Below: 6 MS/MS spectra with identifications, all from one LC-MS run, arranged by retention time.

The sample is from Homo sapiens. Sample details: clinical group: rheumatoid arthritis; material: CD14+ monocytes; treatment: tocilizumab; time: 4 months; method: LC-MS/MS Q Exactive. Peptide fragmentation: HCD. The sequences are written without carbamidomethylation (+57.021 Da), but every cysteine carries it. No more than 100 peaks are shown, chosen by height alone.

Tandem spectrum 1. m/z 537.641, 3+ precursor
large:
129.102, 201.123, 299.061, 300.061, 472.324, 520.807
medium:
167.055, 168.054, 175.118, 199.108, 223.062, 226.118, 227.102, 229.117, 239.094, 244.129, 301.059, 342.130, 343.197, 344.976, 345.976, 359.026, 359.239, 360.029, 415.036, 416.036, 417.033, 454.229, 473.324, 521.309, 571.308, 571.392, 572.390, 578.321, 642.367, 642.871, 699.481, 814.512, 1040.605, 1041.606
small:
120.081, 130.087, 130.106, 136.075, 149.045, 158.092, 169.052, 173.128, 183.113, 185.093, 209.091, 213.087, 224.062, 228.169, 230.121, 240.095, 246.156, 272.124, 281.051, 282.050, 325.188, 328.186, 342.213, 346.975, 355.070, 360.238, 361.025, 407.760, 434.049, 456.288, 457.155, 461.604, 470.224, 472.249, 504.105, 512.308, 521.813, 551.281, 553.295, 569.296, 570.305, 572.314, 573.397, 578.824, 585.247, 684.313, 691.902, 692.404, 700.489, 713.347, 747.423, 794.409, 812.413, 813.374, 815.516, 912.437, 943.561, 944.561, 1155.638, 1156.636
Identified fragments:
y1 +R	175.12
y2 +A	246.16
y3 +L	359.24
y4 +I	472.32
y5 +V	571.39
y6 +K	699.48
y7 +D	814.51
y7^2+	407.76
y8 +E	943.56
y9 +P	1040.61
y9^2+	520.81
y10 +D	1155.64
y10^2+	578.32
y11^2+ +K	642.37
y12^2+ +V	691.90
y12^3+	461.60
b2 +VE	229.12
b3 +V	328.19
b5 +KD	571.31
b8 +PED	912.44
y1-NH3	158.09
y3-NH3	342.21
y13-H2O^2+	747.42
b5-H2O	553.30
a2	201.12
internal DP-CO	185.09
internal PE-CO	199.11
internal PE-H2O	209.09
internal DP	213.09
internal PE	227.10
internal VK	228.17
internal KD	244.13
internal DPE	342.13
internal VKD	343.20
internal DPED	457.16
internal KDPE	470.22
b2 isotope	230.12
y4 isotope	473.32
y9^2+ isotope	521.31
y9^2+ 2nd isotope	521.81
b5 isotope	572.31
y5 isotope	572.39
y5 2nd isotope	573.40
y10^2+ isotope	578.82
y11^2+ isotope	642.87
y12^2+ isotope	692.40
y6 isotope	700.49
y7 isotope	815.52
y8 isotope	944.56
y9 isotope	1041.61
y10 isotope	1156.64
Candidate: VEVKDPEDKVILAR
Estimated probability: 99%
Competing matches: none in contention
Modifications: none; Matched intensity: 51%; Order not fixed by the main ion series: V1-E2

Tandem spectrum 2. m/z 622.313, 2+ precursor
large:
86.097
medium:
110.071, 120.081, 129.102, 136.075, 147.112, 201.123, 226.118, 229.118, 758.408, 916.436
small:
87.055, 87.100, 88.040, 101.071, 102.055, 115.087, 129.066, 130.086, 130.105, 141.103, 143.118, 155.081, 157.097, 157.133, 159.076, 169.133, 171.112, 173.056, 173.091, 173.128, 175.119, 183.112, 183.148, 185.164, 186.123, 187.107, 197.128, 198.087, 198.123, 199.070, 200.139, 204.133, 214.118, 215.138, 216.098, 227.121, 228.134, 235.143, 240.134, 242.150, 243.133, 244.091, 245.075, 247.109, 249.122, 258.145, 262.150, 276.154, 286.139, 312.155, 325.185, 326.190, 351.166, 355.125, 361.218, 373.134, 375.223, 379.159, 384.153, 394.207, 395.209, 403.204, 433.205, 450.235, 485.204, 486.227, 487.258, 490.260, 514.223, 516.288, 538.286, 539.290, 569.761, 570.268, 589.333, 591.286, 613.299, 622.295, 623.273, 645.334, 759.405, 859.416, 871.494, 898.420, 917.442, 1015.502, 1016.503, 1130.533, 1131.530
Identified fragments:
y1 +K	147.11
y2 +E	276.15
y3 +V	375.22
y4 +Y	538.29
y7 +TGY	859.42
y8 +G	916.44
y9 +V	1015.50
y10 +D	1130.53
b2 +ID	229.12
y1-H2O	129.10
y1-NH3	130.09
y2-H2O	258.15
y8-H2O	898.42
a2	201.12
internal VG	157.10
internal GT	159.08
internal GTG-H2O	198.09
internal GTG	216.10
internal GTGY	379.16
internal GYY	384.15
internal TGYY	485.20
imm(L/I)	86.10
imm(D)	88.04
imm(E)	102.06
imm(Y)	136.08
imm(L/I) isotope	87.10
y1-H2O isotope	130.11
y4 isotope	539.29
y8 isotope	917.44
y9 isotope	1016.50
y10 isotope	1131.53
Candidate: IDVGTGYYVEK
Estimated probability: 99%
Competing matches: none in contention
Modifications: none; Matched intensity: 53%; Order not fixed by the main ion series: T5-Y7

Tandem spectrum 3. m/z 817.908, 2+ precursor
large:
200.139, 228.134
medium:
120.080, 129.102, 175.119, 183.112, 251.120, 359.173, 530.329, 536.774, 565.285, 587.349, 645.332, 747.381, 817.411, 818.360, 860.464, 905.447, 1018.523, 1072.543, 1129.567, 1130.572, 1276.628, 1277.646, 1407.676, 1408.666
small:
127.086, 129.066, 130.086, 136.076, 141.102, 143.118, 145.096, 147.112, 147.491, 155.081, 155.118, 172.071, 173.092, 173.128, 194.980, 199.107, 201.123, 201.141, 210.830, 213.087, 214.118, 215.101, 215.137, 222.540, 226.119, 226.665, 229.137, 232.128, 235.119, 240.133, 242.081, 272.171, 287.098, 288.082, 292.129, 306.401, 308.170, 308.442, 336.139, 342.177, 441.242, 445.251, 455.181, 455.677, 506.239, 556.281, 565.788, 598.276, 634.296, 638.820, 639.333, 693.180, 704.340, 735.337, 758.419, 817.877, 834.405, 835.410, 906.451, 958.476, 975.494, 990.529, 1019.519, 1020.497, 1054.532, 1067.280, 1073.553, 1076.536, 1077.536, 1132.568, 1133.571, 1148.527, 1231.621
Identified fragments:
y1 +K	147.11
y5	530.33
y6 +G	587.35
y7 +C	747.38
y8 +I	860.46
y9 +D	975.49
y10 +P	1072.54
y10^2+	536.77
y11 +G	1129.57
y11^2+	565.29
y12 +F	1276.63
y12^2+	638.82
y13 +M	1407.68
y13^2+	704.34
b2 +NI	228.13
b3 +M	359.17
b4 +F	506.24
y1-H2O	129.10
y1-NH3	130.09
y10-H2O	1054.53
y11-H2O^2+	556.28
a2	200.14
internal GP-CO	127.09
internal GP	155.08
internal PD	213.09
internal MFG	336.14
imm(F)	120.08
a2 isotope	201.14
b2 isotope	229.14
y11^2+ isotope	565.79
y10 isotope	1073.55
y11 isotope	1130.57
Candidate: NIMFGPDICGPGTKK
Estimated probability: 90%
Competing matches: none in contention
Modifications: only the fixed ones; Matched intensity: 57%; Order not fixed by the main ion series: N1-I2, P11-K14

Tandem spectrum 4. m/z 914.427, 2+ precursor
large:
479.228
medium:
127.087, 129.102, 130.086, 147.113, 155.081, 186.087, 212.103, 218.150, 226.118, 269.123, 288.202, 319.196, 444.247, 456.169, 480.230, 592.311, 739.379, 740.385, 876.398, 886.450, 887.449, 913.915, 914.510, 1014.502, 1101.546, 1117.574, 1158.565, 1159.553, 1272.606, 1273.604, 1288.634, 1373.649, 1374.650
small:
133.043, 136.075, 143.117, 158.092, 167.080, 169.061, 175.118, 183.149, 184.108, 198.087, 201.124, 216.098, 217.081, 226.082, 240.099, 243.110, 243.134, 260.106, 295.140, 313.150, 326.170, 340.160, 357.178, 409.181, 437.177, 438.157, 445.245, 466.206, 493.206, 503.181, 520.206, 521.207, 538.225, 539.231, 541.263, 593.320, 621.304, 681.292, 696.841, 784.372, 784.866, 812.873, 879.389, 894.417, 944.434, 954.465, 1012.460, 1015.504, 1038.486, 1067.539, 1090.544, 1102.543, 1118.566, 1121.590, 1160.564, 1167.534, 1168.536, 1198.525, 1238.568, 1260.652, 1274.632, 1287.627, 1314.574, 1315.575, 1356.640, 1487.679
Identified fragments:
y1 +K	147.11
y2 +A	218.15
y3 +T	319.20
y4 +C	479.23
y5 +I	592.31
y6 +F	739.38
y7 +F	886.45
y8 +Q	1014.50
y9 +S	1101.55
y10 +G	1158.57
y11 +N	1272.61
y12 +T	1373.65
y13 +N	1487.68
b2 +NA	186.09
b3 +G	243.11
b4 +P	340.16
y1-H2O	129.10
y1-NH3	130.09
y2-NH3	201.12
y12-NH3	1356.64
y14-NH3^2+	784.37
y15-NH3^2+	812.87
b2-NH3	169.06
b3-NH3	226.08
b5-NH3	437.18
b6-NH3	538.23
a2	158.09
internal GP-CO	127.09
internal GP	155.08
internal PN-CO	184.11
internal NT-H2O	198.09
internal PN	212.10
internal NT	216.10
internal AGP	226.12
internal GPN	269.12
internal PNT-H2O	295.14
internal PNT	313.15
imm(C(cam))	133.04
y4 isotope	480.23
b6-NH3 isotope	539.23
y5 isotope	593.32
y6 isotope	740.39
y7 isotope	887.45
y8 isotope	1015.50
y9 isotope	1102.54
y11 isotope	1273.60
y12 isotope	1374.65
Candidate: NAGPNTNGSQFFICTAK at M+1
Estimated probability: 90%
Competing matches: none in contention
Modifications: only the fixed ones; Matched intensity: 67%; Order not fixed by the main ion series: N1-A2

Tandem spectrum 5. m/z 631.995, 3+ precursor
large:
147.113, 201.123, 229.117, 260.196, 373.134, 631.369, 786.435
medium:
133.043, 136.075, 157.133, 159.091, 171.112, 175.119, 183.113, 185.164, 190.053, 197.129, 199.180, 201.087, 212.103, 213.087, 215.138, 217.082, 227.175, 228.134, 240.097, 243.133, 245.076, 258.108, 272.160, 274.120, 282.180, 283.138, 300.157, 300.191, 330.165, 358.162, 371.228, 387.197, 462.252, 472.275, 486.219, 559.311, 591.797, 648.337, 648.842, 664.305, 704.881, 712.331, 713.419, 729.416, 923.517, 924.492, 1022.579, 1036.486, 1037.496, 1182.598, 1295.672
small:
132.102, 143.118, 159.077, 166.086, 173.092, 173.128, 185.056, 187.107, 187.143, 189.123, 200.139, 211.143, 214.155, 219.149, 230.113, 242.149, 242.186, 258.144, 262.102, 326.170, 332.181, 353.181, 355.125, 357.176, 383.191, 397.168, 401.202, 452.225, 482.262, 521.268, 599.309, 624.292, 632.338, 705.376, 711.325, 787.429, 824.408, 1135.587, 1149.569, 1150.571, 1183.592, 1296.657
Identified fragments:
y1 +K	147.11
y2 +I	260.20
y4 +PD	472.28
y5 +S	559.31
y7 +GL	729.42
y8 +G	786.44
y9^2+ +H	462.25
y10 +V	1022.58
y11 +C	1182.60
y11^2+	591.80
y12 +L	1295.67
y12^2+	648.34
y13^2+ +I	704.88
b2 +ID	229.12
b3 +E	358.16
b4 +Q	486.22
b5 +I	599.31
y2-H2O	242.19
a2	201.12
a3	330.17
internal GGL	228.13
internal GLS	258.14
internal PDI	326.17
internal DEQ-H2O	355.13
internal DEQ	373.13
internal CVH	397.17
imm(C(cam))	133.04
y12^2+ isotope	648.84
y11 isotope	1183.59
Candidate: IDEQILCVHGGLSPDIK
Estimated probability: 99%
Competing matches: none in contention
Modifications: only the fixed ones; Matched intensity: 41%; Order not fixed by the main ion series: I1-D2, G11-L12, P14-D15

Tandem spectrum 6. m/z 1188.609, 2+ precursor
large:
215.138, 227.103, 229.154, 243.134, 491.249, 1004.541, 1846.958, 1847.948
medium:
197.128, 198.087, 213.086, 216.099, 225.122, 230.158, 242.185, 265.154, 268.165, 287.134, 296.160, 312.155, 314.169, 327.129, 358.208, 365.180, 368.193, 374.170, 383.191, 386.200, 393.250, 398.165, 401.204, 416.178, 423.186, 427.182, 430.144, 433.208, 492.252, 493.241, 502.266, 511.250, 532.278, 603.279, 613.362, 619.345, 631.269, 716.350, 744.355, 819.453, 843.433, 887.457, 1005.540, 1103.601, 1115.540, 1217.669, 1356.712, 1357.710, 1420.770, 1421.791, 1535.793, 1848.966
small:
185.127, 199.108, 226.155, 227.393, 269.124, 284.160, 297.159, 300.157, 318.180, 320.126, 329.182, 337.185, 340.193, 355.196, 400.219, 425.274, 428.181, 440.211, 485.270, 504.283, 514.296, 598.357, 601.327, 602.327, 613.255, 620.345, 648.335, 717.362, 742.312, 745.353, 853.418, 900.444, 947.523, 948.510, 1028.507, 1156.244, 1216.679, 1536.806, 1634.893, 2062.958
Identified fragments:
y2 +FV	265.15
y4 +PE	491.25
y5 +K	619.35
y7 +SL	819.45
y9 +GA	947.52
y10 +G	1004.54
y11 +V	1103.60
y12 +L	1216.68
y14 +GF	1420.77
y15 +D	1535.79
y16 +V	1634.89
y18 +PD	1846.96
b2 +EL	243.13
b3 +A	314.17
b4 +S	401.20
y5-H2O	601.33
y5-NH3	602.33
b2-H2O	225.12
b3-H2O	296.16
b4-H2O	383.19
b5-H2O	511.25
a2	215.14
internal GAS-H2O	198.09
internal GAS	216.10
internal ASQ-H2O	269.12
internal ASQ	287.13
internal PDV	312.16
internal GFL	318.18
internal DGF	320.13
internal GASL	329.18
internal KPE-H2O	337.19
internal KPE	355.20
internal PEF	374.17
internal LASQ	400.22
internal PDVD	427.18
internal DGFL	433.21
internal QPDV	440.21
internal KPEF	502.27
internal PDVDGF	631.27
internal PDVD isotope	428.18
y4 isotope	492.25
y5 isotope	620.35
y10 isotope	1005.54
y15 isotope	1536.81
y18 isotope	1847.95
y18 2nd isotope	1848.97
Candidate: ELASQPDVDGFLVGGASLKPEFV at M+1
Estimated probability: 90%
Competing matches: none in contention
Modifications: none; Matched intensity: 59%; Order not fixed by the main ion series: E1-L2, P6-D7, G10-F11, G15-A16, S17-L18, P20-E21, F22-V23